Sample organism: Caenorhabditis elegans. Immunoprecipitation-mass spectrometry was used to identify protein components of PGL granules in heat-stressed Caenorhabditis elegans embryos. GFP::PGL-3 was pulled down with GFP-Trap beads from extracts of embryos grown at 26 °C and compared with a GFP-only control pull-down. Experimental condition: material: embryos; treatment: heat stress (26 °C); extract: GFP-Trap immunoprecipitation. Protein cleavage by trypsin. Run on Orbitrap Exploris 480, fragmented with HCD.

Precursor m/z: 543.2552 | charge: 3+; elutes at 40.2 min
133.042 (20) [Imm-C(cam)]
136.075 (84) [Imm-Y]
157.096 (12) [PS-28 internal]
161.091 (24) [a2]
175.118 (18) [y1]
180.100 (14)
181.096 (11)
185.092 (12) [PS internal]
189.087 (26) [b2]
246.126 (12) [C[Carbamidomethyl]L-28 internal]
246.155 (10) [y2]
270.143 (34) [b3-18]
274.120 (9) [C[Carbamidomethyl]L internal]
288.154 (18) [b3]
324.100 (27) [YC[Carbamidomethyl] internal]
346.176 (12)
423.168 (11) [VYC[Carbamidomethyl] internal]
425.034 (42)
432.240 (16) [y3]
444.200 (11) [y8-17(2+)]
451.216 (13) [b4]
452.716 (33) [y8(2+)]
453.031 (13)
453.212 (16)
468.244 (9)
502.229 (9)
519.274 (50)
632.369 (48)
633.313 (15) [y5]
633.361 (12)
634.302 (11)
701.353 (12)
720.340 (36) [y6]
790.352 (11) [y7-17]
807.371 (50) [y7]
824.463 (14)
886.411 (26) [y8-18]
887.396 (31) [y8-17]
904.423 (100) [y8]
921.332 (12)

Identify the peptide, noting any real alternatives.
TSVYC[Carbamidomethyl]LPSSNSWAR
P(correct): 99%
Alternative assignments: none

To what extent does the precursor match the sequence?
With a calculated m/z of 543.2560, the error comes to -1.4 ppm.

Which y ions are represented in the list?
y1, y2, y3, y5, y6, y7 and y8.

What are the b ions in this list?
b2, b3 and b4.

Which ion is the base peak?
m/z 904.423 is assigned as y8, that is, the last 8 residues (PSSNSWAR), charge 1+.